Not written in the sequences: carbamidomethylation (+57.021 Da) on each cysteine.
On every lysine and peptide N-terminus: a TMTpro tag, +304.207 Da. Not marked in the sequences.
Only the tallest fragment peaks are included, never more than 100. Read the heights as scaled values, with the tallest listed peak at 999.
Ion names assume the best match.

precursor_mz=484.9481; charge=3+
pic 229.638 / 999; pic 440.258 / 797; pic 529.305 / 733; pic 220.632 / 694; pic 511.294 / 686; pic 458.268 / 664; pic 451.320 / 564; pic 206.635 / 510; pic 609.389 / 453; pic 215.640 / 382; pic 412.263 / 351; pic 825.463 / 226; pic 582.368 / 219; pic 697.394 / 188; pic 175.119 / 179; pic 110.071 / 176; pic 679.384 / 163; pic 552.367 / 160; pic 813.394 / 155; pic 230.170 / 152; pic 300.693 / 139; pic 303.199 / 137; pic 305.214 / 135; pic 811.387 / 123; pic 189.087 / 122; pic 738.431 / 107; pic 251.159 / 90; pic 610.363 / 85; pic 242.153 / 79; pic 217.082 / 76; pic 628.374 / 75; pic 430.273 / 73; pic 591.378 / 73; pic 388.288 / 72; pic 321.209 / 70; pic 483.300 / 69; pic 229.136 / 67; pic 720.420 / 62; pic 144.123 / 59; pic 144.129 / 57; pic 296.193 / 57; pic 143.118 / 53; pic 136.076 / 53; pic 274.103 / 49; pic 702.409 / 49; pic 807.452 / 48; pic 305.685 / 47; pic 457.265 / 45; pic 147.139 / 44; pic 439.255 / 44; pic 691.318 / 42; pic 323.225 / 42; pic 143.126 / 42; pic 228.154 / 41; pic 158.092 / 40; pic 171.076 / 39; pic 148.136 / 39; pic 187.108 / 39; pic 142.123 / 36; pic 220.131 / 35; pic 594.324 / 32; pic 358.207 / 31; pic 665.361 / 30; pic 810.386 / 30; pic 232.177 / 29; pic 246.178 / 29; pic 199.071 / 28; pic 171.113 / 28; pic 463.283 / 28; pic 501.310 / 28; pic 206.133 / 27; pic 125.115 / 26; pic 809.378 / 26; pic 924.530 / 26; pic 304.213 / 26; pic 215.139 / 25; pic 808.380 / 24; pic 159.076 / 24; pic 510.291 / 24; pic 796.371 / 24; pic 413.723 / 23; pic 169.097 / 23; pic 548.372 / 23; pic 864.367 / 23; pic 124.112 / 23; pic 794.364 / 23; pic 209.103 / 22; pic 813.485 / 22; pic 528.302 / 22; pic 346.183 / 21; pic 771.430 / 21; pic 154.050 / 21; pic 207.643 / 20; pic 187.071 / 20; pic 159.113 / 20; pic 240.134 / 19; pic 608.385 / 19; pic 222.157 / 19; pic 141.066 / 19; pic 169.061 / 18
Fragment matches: b1++ (229.638) | b2 (529.305) | b2-H2O (511.294) | b1 (458.268) | y1 (451.320) | y3 (609.389) | y5 (825.463) | b4-H2O (697.394) | immonium H (110.071) | y2 (552.367) | intact tag (305.214) | internal SE-CO (189.087) | y4 (738.431) | b3-H2O (610.363) | internal SE (217.082) | b3 (628.374) | a1 (430.273) | y3-H2O (591.378) | y4-H2O (720.420) | y3-H2O++ (296.193) | internal AV-CO (143.118) | internal SEG (274.103) | y5-H2O (807.452) | b3-H2O++ (305.685) | internal VS (187.108) | b4++ (358.207) | internal SE-H2O (199.071) | internal AV (171.113) | a2 (501.310) | y6 (924.530) | internal GT (159.076) | b5-H2O++ (413.723) | internal VS-H2O (169.097) | internal EG (187.071) | internal VS-CO (159.113) | internal GT-H2O (141.066) | internal EG-H2O (169.061)
Candidate peptides:
- H[Oxidation]AVSEGTK	probable, 90%
Mods: oxidation on H1
Share of listed intensity explained: 52%
Bonds covered: 7 of 7
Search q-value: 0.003
Neutral mass: 1451.822 Da
Stretches of unproven order: none

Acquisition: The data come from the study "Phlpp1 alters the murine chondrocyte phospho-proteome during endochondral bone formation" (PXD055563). Organism: Mus musculus. The sample: material: chondrocytes; extract: total protein (unenriched); fraction: 06. Digestion enzyme: trypsin. Tandem mass spectra were obtained on Orbitrap Fusion Lumos.